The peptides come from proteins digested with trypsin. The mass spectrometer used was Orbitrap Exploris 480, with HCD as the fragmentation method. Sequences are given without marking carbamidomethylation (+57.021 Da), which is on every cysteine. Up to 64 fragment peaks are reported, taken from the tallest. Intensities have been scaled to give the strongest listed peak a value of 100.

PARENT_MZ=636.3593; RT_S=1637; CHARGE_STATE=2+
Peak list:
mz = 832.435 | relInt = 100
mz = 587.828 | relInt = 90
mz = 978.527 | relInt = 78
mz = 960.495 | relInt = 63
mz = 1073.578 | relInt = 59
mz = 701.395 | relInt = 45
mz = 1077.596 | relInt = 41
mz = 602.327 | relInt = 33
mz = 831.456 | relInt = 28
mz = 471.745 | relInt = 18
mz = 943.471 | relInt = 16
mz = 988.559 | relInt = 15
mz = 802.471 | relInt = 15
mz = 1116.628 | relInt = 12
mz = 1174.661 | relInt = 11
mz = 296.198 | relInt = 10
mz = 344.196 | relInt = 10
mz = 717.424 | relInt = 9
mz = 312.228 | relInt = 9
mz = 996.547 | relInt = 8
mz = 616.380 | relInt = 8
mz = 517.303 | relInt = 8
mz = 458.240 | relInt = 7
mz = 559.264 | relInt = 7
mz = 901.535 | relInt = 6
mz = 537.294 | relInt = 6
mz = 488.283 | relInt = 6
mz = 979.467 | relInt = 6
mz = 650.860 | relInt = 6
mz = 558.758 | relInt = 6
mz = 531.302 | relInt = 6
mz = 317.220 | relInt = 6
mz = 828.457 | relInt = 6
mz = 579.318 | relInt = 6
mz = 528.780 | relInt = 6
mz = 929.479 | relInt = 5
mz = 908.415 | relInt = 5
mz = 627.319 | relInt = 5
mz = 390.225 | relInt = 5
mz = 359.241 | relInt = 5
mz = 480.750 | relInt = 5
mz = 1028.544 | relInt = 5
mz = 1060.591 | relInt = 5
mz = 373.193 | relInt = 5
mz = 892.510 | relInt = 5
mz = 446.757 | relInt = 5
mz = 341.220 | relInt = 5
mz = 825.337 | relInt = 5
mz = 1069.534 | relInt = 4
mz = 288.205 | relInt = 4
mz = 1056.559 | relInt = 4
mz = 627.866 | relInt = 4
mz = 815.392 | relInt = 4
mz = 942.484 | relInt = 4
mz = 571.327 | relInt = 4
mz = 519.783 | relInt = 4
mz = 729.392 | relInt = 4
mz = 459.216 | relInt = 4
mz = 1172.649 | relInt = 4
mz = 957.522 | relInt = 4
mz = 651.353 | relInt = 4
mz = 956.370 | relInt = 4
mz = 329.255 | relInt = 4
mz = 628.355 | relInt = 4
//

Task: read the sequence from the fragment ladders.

The precursor ion at m/z 636.3593 carries charge 2+, so its neutral mass is 1270.704 Da.

From a start of water plus a proton (19.018), the y ions read from the C-terminal end:
y2 288.205: +269.187 = possibly L/I + R
y3 359.241: +71.036 = A
y4 488.283: +129.042 = E
y5 602.327: +114.044 = N
y6 701.395: +99.068 = V
y7 832.435: +131.040 = M
y8 960.495: +128.060 = Q
y9 1073.578: +113.083 = L/I
y10 1172.649: +99.071 = V
Remainder from the last y ion to MH+: 99.06 = V

With a proton (1.007) as the starting point, the b ladder from the N-terminus reads:
b(n) 312.228: +311.221 = a gap, not read here
b(n) 571.327: +259.099 = possibly C(+57.02) + V, or M + Q

These steps get as far as VVLQMVNEA(269.187 Da), leaving the gaps open. Read L as L or I.

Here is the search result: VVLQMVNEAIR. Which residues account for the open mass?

The gap of 269.187 is IR, calculated 269.185.
Peptide mass: 1270.707 Da (calculated).

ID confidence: 99%
Fragment annotation: [(288.205, "y2"), (312.228, "b3"), (341.220, "internal VLQ"), (359.241, "y3"), (373.193, "internal LQM"), (471.745, "y8-18(2+)"), (480.750, "y8(2+)"), (488.283, "y4"), (528.780, "y9-17(2+)"), (537.294, "y9(2+)"), (571.327, "b5"), (602.327, "y5"), (701.395, "y6"), (832.435, "y7"), (942.484, "y8-18"), (943.471, "y8-17"), (960.495, "y8"), (1056.559, "y9-17"), (1073.578, "y9"), (1172.649, "y10")]